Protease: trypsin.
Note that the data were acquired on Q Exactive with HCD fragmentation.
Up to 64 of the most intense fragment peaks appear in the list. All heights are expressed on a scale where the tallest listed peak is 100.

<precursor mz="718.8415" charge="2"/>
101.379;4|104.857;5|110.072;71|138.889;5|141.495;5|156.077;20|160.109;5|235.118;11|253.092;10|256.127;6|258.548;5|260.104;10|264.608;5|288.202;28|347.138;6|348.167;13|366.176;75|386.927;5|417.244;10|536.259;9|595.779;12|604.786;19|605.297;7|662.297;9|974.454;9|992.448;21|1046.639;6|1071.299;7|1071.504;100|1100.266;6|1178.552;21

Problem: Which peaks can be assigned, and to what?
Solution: immonium H (110.072), int. HP (235.118), int. DH (253.092), y2 (288.202), b3-H2O (348.167), b3 (366.176), y3 (417.244), y10(2+) (536.259), y11-H2O(2+) (595.779), y11(2+) (604.786), y12(2+) (662.297), y9 (974.454), y10 (1071.504)

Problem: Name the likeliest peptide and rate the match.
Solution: IDHPNAAGEDEIR
Probability: 0.99

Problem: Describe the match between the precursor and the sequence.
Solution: A theoretical m/z of 718.8419 puts the error at -0.5 ppm.